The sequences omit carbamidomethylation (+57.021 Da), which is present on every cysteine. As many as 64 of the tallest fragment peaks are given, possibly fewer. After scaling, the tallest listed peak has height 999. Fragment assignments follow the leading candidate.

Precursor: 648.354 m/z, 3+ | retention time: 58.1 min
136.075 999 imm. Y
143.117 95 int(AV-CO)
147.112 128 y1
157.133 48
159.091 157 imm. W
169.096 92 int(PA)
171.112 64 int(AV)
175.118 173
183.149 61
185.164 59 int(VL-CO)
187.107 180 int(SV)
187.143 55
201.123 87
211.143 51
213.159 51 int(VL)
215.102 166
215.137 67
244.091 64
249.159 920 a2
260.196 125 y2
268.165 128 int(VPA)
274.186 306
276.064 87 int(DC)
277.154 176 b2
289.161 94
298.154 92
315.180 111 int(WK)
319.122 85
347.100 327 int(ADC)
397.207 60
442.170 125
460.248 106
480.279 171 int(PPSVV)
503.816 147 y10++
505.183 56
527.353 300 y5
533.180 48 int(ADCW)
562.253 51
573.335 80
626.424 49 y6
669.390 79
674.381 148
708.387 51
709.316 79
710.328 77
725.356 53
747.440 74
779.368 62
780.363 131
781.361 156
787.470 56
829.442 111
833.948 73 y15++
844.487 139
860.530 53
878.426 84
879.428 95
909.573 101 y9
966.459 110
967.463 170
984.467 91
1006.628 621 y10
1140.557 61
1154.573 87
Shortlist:
#1 YIADCWKPPSVVPAVLK: 0.90
Mods: only the fixed ones; Formula: C92H143N21O23S; Calculated monoisotopic mass: 1942.0386 Da; Share of listed intensity explained: 58%; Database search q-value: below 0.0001; Protein's organism: Phaeodactylum tricornutum; Observed mass: 1942.040 Da

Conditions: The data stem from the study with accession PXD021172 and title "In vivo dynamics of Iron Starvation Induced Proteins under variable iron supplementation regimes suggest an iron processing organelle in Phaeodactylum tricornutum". The sample is from Phaeodactylum tricornutum. Sample conditions: material: cells. Enzyme: trypsin. Instrument = Q Exactive Plus.